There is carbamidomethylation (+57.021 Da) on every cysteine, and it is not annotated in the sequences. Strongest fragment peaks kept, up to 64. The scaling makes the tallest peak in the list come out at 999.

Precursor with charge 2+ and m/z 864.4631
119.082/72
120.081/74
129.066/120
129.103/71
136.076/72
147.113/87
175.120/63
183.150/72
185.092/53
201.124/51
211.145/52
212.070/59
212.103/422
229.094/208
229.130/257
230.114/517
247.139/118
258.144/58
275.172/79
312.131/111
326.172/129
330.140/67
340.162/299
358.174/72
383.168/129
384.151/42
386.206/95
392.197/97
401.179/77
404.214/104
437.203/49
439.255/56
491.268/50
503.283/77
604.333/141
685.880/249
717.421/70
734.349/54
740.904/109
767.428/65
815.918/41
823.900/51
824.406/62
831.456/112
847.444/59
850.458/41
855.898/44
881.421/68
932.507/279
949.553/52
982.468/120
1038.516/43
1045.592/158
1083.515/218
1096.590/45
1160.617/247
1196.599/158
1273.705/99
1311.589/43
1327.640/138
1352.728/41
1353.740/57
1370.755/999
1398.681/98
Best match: GATQPLDITNLTVEQK
P(correct): 0.99
Could also be: nothing close
PTMs: none | Chemical formula: C74H126N20O27 | Mass error: +0.9 ppm | Matched intensity: 62% | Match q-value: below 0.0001 | Source protein: Leucine--tRNA ligase (leuS, Q7N755) | Species: Photorhabdus laumondii | Order taken from the database: G1-A2
Labelled peaks: y1 (147.113); y2 (275.172); y3 (404.214); y4 (503.283); y5 (604.333); y6 (717.421); y7 (831.456); y8 (932.507); y9 (1045.592); y10 (1160.617); y11 (1273.705); y12 (1370.755); y12(2+) (685.880); b2 (129.066); b3 (230.114); b4 (358.174); y1-H2O (129.103); y2-NH3 (258.144); y3-H2O (386.206); y12-NH3 (1353.740); y13-H2O(2+) (740.904); b3-H2O (212.103); b4-H2O (340.162); int(PL-CO) (183.150); int(TV) (201.124); int(PL) (211.145); int(PLD) (326.172); int(PLDI) (439.255)

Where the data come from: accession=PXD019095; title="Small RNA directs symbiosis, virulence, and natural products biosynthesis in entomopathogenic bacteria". Biological source: Photorhabdus laumondii. The sample was digested using trypsin. The data come from Q Exactive.